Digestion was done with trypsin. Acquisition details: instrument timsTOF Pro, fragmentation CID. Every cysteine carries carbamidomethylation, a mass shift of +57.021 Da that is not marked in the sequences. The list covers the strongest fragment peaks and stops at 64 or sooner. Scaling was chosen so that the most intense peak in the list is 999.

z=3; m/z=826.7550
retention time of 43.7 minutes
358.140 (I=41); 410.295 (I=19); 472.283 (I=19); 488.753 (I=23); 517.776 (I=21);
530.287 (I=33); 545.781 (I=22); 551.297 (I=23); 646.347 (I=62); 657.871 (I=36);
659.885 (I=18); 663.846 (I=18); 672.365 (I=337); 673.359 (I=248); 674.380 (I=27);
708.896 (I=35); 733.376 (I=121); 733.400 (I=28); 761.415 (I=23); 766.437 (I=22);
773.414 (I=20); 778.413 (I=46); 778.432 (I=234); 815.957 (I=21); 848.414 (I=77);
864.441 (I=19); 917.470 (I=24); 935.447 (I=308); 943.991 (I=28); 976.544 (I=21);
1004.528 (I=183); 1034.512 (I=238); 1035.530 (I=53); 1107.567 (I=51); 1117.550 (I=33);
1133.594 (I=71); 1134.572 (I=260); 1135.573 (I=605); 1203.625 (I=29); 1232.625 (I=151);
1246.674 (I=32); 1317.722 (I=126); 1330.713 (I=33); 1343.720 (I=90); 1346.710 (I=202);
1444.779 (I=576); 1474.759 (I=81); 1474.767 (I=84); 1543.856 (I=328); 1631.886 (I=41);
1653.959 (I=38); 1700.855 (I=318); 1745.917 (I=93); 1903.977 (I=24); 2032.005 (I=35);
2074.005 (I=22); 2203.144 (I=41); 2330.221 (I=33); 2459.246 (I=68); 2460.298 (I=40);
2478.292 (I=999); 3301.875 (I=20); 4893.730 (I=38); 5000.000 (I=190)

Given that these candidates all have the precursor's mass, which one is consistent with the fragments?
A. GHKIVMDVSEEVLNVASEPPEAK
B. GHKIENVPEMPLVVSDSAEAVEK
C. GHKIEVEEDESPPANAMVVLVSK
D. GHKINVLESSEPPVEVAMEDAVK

Result: B, GHKIENVPEMPLVVSDSAEAVEK. Match counts for b and y ions: 0 for A, 19 for B, 0 for C and 2 for D.

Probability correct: 99%
Peak assignments: y6 646.35 | y13-NH3++ 663.85 | y13++ 672.37 | b12++ 673.36 | y7 733.38 | b7-NH3 761.42 | b7 778.43 | b15++ 815.96 | y8 848.41 | b16-H2O++ 864.44 | y9 935.45 | b18-NH3++ 943.99 | b9 1004.53 | y10 1034.51 | b10-H2O 1117.55 | y21-H2O++ 1133.59 | b10 1135.57 | b11 1232.63 | y12 1246.67 | y13 1343.72 | b13 1444.78 | y14 1474.76 | b14 1543.86 | y16 1700.86 | b16 1745.92 | b18 1903.98 | b21 2203.14 | precursor 2478.29